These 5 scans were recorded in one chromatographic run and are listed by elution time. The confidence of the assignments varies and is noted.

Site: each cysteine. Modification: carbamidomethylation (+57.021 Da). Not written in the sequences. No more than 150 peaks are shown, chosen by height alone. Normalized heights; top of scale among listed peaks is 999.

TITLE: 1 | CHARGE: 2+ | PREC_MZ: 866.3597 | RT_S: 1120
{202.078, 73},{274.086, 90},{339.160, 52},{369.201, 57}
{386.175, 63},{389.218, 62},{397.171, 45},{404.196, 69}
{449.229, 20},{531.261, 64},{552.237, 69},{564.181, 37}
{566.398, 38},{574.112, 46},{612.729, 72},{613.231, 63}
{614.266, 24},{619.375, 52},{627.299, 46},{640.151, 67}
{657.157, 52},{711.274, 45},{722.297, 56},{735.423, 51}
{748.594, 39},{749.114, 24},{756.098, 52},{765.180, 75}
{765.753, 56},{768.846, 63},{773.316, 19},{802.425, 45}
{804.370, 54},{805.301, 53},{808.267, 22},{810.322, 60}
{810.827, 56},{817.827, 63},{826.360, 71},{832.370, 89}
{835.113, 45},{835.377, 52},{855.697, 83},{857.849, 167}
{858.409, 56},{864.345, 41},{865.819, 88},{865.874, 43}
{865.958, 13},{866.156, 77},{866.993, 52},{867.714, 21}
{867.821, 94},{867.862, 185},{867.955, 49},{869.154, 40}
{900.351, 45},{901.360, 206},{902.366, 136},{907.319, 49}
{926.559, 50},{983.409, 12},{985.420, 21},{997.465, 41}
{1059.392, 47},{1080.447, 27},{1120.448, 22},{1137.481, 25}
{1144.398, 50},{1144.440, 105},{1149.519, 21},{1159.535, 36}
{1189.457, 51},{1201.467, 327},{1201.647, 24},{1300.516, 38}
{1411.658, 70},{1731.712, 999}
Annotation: 900.351: y7, 1144.440: y9, 1201.467: y10, 1300.516: y11, 531.261: b5, 832.370: b8, 1080.447: y9-CH4SO, 804.370: a8, 857.849: precursor-NH3++, 1731.712: precursor
Best hit: VNSMVGPM(ox)PDESHCR - 90%
Precursor mass error: -7.3 ppm; Cleavages seen: 4 of 14; Precursor neutral mass: 1730.705 Da

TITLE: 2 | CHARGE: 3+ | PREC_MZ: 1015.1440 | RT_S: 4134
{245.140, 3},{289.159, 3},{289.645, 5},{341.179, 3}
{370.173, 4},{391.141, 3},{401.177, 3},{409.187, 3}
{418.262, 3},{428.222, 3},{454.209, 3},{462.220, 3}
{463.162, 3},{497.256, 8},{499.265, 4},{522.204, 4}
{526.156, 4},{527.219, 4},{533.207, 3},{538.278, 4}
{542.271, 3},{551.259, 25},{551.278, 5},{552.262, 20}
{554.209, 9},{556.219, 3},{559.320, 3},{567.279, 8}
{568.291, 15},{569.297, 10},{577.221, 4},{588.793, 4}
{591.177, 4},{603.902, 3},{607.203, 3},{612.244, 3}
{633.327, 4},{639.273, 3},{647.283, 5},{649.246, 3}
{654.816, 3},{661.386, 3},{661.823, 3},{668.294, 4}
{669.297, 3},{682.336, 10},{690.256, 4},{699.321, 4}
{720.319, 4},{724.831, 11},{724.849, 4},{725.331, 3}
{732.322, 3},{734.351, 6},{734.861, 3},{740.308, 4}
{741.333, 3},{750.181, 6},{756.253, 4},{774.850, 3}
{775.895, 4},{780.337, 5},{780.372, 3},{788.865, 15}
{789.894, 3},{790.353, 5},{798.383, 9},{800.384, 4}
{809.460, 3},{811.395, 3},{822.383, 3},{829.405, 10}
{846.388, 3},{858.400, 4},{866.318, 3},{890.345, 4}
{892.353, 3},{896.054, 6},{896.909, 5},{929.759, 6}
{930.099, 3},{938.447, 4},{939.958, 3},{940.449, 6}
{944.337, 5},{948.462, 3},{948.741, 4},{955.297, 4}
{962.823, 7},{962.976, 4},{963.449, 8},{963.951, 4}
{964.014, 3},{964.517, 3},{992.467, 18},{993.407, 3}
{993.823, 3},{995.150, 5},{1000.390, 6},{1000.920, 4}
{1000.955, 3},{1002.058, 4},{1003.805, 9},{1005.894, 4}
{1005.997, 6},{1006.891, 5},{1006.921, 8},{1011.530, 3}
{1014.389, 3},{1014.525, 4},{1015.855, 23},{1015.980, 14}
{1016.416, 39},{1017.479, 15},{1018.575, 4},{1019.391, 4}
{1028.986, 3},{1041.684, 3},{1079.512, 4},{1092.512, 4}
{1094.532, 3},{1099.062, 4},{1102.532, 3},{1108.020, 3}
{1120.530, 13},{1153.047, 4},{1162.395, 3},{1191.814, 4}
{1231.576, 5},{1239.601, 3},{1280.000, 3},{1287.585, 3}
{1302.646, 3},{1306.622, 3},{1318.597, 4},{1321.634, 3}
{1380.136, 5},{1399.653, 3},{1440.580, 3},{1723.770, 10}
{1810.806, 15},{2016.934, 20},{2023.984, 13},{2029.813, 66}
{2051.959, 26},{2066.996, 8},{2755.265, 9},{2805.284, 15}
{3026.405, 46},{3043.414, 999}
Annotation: 289.159: y3, 497.256: y5, 568.291: y6, 682.336: y7, 829.405: y8, 992.467: y9, 1120.530: y10, 734.351: y13++, 798.383: y14++, 2066.996: y19, 1102.532: y20++, 1153.047: y21++, 567.279: b5, 668.294: b13++, 724.831: b14++, 788.865: b15++, 1723.770: b16, 1810.806: b17, 2051.959: b19, 1108.020: b20++, 2755.265: b25, 409.187: y4-NH3, 551.259: y6-NH3, 1302.646: y12-H2O, 780.337: b15-NH3++, 896.909: b17-H2O++, 1017.479: b19-H2O++, 3043.414: precursor, 569.297: y6 isotope, 725.331: b14++ isotope
Best hit: (pyro)-QKPTEGDTHTGEALQFSLQYFNAAHGGR - 90%
Precursor mass error: -3.9 ppm; Cleavages seen: 16 of 27; Protein: VWFA domain-containing protein (A0A8C9XHF1); Precursor neutral mass: 3042.410 Da

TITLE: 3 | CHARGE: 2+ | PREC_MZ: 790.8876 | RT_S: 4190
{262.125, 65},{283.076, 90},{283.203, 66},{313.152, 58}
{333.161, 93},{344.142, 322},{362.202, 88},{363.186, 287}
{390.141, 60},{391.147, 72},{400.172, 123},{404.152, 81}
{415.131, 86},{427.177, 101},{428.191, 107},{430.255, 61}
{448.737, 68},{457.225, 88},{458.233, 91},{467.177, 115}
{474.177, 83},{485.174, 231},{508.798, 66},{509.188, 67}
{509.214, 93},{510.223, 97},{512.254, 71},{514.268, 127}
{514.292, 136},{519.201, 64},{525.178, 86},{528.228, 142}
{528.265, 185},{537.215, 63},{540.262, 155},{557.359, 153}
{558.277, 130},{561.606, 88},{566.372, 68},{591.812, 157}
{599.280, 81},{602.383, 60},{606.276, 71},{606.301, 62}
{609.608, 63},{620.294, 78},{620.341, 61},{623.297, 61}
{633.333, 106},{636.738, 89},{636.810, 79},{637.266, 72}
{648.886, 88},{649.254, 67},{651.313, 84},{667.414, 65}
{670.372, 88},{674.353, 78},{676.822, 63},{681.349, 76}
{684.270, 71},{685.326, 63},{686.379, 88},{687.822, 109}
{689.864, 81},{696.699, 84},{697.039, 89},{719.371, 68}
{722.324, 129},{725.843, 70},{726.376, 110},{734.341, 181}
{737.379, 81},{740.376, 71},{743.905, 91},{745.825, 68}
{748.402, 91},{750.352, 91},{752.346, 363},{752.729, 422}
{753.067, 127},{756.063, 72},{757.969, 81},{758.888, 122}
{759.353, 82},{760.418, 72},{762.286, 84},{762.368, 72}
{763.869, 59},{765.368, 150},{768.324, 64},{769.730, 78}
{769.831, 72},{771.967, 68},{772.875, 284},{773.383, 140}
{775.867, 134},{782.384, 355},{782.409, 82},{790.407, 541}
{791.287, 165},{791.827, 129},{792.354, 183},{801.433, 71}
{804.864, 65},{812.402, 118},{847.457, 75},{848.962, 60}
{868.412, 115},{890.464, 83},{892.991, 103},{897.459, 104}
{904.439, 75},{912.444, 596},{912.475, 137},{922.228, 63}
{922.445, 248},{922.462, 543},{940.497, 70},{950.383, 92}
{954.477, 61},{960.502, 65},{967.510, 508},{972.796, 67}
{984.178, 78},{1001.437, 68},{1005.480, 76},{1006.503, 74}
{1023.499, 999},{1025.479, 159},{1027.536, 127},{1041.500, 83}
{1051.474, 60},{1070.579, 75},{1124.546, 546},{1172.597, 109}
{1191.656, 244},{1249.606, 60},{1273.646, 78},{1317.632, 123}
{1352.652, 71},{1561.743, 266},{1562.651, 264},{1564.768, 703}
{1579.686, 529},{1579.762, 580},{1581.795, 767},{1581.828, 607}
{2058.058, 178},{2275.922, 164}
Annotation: 363.186: y3, 752.346: y6, 922.462: y8, 1023.499: y9, 512.254: y9++, 1124.546: y10, 1352.652: y12, 676.822: y12++, 734.341: y13++, 344.142: b3, 457.225: b4, 558.277: b5, 801.433: y7-CH4SO, 904.439: y8-H2O, 1005.480: y9-H2O, 725.843: y13-NH3++, 540.262: b5-H2O, 1041.500: b10-CH4SO, 758.888: precursor-CH4SO++, 782.384: precursor-NH3++
Best hit: IDDLTTGLM(ox)ELSEK - 99%
Precursor mass error: -2.8 ppm; Cleavages seen: 8 of 13; Protein: Hemoglobin, alpha embryonic 5 (LOC116044345, A0A8D0D5R6); Precursor neutral mass: 1579.761 Da

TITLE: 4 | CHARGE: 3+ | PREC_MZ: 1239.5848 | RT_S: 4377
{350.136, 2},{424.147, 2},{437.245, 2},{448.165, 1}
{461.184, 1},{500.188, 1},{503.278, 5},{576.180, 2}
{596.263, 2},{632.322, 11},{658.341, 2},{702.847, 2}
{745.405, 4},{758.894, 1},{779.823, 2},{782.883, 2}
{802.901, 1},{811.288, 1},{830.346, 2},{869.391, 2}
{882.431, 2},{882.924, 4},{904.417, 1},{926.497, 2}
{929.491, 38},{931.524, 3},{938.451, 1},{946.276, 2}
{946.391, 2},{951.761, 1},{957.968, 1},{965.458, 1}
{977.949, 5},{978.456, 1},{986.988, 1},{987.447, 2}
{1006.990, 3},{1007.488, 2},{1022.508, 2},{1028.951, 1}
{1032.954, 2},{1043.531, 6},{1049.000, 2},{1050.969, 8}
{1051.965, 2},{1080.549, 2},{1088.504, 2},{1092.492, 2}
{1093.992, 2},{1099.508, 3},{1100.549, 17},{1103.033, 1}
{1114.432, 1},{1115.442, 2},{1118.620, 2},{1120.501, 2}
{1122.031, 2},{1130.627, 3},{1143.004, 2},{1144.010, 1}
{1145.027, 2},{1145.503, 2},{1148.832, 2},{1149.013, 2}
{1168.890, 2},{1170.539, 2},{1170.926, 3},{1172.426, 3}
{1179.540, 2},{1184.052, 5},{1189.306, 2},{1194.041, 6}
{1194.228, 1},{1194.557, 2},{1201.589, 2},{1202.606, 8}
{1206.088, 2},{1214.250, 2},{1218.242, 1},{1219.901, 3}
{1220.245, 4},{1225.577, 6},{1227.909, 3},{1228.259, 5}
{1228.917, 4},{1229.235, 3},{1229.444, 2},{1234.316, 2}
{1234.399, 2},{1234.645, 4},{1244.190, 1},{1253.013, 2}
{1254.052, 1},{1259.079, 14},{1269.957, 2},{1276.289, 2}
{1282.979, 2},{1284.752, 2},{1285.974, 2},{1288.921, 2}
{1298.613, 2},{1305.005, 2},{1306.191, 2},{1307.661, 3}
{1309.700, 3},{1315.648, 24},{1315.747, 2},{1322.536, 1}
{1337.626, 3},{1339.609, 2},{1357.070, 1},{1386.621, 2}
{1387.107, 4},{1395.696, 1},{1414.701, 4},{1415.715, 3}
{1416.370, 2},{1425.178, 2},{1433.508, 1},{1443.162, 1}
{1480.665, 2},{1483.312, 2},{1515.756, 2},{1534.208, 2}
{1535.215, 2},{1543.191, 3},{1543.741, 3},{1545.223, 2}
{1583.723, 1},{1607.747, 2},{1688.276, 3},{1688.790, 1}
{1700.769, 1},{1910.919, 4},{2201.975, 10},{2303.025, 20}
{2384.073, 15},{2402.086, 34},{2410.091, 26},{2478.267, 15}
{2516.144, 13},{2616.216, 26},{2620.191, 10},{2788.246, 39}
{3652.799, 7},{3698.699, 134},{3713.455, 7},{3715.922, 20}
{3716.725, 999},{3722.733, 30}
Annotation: 503.278: y5, 632.322: y6, 745.405: y7, 929.491: y9, 1043.531: y10, 1100.549: y11, 1201.589: y12, 1315.648: y13, 1414.701: y14, 1515.756: y15, 882.431: y17++, 1910.919: y18, 1099.508: y21++, 2410.091: y23, 869.391: b7, 702.847: b12++, 1050.969: b18++, 2201.975: b19, 2303.025: b20, 2402.086: b21, 2516.144: b22, 1337.626: b24++, 2788.246: b25, 1443.162: b26++, 1543.191: b28++, 1607.747: b29++, 1700.769: b31++, 1298.613: y13-NH3, 2620.191: y25-H2O, 1092.492: b19-H2O++, 1143.004: b20-H2O++, 2384.073: b21-H2O, 1534.208: b28-H2O++, 1218.242: precursor-CH4SO+++, 3716.725: precursor, 1415.715: y14 isotope
Best hit: TLQCTQHPLDIPDDATFM(ox)TTVNTGNPSIEGEGLK - 60%
Precursor neutral mass: 3715.733 Da

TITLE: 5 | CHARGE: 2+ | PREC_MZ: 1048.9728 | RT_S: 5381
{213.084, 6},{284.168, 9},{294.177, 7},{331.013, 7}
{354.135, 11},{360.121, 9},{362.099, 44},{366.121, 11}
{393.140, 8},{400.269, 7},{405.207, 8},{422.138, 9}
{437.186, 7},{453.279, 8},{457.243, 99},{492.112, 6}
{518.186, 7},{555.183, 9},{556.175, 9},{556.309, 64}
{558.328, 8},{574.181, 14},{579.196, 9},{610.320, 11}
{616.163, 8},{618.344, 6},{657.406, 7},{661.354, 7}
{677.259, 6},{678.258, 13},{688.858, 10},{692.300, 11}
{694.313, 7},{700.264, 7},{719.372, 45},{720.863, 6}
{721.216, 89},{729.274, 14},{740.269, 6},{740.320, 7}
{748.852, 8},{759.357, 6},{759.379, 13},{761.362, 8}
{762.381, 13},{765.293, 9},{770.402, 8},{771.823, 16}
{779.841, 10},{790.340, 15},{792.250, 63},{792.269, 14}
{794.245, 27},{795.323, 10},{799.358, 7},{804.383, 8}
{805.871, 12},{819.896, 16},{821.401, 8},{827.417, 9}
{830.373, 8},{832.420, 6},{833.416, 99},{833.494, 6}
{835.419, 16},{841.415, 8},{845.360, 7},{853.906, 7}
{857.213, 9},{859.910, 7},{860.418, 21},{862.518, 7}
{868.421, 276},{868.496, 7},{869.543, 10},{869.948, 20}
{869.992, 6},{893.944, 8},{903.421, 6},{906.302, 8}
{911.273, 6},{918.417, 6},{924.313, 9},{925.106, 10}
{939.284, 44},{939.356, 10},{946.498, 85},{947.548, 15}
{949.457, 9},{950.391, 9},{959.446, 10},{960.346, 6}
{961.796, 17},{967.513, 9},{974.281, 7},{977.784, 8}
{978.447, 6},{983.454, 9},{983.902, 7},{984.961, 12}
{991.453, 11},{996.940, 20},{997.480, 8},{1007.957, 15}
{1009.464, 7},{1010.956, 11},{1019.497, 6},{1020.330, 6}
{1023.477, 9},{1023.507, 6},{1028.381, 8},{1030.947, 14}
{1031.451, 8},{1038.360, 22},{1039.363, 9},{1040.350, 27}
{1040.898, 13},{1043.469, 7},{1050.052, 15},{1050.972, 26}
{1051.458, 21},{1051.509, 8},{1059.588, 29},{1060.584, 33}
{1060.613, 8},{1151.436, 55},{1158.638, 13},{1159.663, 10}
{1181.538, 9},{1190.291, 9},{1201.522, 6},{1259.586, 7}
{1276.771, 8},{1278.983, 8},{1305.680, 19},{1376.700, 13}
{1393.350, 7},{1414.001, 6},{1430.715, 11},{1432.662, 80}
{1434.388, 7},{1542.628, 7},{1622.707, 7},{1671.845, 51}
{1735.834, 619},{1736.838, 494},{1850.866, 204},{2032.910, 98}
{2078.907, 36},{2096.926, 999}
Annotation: 294.177: y2, 457.243: y3, 556.309: y4, 719.372: y5, 833.416: y6, 946.498: y7, 1059.588: y8, 1305.680: y10, 688.858: y11++, 762.381: y12++, 819.896: y13++, 1735.834: y14, 868.421: y14++, 1850.866: y15, 991.453: y16++, 362.099: b3, 574.181: b5, 721.216: b6, 792.250: b7, 939.284: b8, 1038.360: b9, 1151.436: b10, 1671.845: y14-CH4SO, 859.910: y14-NH3++, 2096.926: precursor, 213.084: internal DP, 360.121: internal PDM(ox), 677.259: internal PDM(ox)AM(ox)V, 1039.363: b9 isotope, 1060.584: y8 isotope, 1736.838: y14 isotope
Best hit: DMDPDM(ox)AM(ox)VLINYVYFK - 99%
Precursor mass error: +0.3 ppm; Cleavages seen: 15 of 16; Protein: Serpin domain-containing protein (A0A8C9YKK6); Precursor neutral mass: 2095.931 Da

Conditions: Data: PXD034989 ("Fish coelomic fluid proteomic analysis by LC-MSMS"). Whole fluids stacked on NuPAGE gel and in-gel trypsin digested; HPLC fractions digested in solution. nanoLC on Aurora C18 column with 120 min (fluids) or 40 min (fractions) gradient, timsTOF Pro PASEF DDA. Proteolysis: trypsin. Spectrometer: timsTOF Pro.